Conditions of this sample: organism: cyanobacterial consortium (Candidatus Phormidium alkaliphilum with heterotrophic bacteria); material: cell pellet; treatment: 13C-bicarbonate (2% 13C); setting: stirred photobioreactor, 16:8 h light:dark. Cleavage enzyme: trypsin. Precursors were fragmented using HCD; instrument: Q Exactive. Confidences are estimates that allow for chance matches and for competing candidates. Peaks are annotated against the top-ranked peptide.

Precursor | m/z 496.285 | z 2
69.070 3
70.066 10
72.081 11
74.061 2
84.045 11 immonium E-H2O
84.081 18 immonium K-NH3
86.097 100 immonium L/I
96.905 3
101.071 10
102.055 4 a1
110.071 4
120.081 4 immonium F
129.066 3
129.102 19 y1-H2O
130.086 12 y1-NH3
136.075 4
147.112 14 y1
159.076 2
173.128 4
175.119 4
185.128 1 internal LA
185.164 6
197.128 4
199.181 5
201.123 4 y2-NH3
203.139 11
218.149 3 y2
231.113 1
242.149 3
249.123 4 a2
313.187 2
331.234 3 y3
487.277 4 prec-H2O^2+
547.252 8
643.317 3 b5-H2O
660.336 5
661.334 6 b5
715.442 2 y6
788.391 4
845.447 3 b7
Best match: EFIRDLAK [0.80]; else EFLRDLAK [0.15]
Neutral mass: 990.555 Da